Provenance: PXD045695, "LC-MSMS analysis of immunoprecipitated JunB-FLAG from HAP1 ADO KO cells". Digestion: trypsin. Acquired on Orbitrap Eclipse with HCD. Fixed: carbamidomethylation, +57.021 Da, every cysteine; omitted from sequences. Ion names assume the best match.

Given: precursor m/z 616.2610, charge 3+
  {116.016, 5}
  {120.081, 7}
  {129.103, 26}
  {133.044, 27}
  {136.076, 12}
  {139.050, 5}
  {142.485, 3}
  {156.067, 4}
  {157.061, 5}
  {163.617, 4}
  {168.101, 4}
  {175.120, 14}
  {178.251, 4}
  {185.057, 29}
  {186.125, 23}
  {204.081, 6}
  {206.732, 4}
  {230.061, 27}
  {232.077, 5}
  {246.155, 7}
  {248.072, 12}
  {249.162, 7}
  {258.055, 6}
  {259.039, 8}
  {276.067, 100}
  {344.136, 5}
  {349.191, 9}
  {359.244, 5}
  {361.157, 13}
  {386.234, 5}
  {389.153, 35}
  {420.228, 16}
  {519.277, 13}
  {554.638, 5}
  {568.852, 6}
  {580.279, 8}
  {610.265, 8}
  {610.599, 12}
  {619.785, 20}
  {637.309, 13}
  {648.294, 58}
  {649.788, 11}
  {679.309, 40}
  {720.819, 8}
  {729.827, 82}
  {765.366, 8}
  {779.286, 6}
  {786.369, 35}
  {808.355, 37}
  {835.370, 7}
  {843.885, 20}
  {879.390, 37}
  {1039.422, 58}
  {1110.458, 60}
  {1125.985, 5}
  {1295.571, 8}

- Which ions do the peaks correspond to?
  133.044: a1, 136.076: imm Y, 175.120: y1, 186.125: int GK, 204.081: int AC-CO, 232.077: int AC, 246.155: y2, 248.072: a2, 258.055: b2-H2O, 276.067: b2, 349.191: int YGK, 359.244: y3, 361.157: a3, 389.153: b3, 420.228: int YGKA, 519.277: y4, 610.265: precursor-H2O^3, 610.599: precursor-NH3^3, 619.785: y10^2, 648.294: y11^2, 679.309: y5, 720.819: y12-H2O^2, 729.827: y12^2, 786.369: y13^2, 808.355: y6, 835.370: y14-NH3^2, 843.885: y14^2, 879.390: y7, 1039.422: y8, 1110.458: y9, 1295.571: y11

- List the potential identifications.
  1) CDIYGKACAECCLAR, 99%